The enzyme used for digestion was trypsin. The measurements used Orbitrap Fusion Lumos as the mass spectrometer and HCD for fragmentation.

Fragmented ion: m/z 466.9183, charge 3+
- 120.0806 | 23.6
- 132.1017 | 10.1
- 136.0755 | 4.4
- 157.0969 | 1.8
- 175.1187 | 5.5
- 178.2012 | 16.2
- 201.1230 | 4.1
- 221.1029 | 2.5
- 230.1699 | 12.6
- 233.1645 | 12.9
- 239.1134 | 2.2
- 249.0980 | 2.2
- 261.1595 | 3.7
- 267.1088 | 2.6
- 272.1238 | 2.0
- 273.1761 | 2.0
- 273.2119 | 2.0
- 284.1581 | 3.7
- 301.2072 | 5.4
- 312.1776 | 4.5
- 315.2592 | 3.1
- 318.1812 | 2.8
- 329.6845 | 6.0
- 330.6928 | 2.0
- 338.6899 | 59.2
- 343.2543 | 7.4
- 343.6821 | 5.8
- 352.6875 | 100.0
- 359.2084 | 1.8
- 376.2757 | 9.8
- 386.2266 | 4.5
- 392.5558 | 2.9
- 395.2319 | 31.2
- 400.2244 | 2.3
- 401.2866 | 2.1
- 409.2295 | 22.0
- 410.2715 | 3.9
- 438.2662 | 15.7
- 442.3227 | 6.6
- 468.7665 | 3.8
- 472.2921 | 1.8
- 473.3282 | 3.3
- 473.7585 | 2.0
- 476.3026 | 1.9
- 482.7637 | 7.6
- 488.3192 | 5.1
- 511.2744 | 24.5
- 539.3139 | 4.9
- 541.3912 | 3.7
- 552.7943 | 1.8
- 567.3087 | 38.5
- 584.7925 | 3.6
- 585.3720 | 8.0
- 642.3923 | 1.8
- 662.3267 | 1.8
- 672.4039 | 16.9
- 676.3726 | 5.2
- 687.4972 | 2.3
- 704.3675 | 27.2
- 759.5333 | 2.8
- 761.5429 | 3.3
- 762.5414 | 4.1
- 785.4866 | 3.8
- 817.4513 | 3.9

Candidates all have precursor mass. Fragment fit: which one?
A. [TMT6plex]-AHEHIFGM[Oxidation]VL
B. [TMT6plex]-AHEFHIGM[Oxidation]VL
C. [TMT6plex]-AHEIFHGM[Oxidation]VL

Candidate A.

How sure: 99%
Ions assigned:
| m/z | ion |
|---|---|
| 120.0806 | F immonium |
| 132.1017 | y1 |
| 230.1699 | whole tag |
| 233.1645 | IF-CO internal |
| 239.1134 | HE-CO internal |
| 249.0980 | HE-H2O internal |
| 261.1595 | IF internal |
| 267.1088 | HE internal |
| 273.2119 | a1 |
| 284.1581 | b3 2+ |
| 301.2072 | b1 |
| 318.1812 | IFG internal |
| 343.6821 | b4-H2O 2+ |
| 352.6875 | b4 2+ |
| 400.2244 | b5-H2O 2+ |
| 409.2295 | b5 2+ |
| 410.2715 | a2 |
| 438.2662 | b2 |
| 473.7585 | b6-H2O 2+ |
| 482.7637 | b6 2+ |
| 511.2744 | b7 2+ |
| 539.3139 | a3 |
| 567.3087 | b3 |
| 584.7925 | b8 2+ |
| 676.3726 | a4 |
| 704.3675 | b4 |
| 817.4513 | b5 |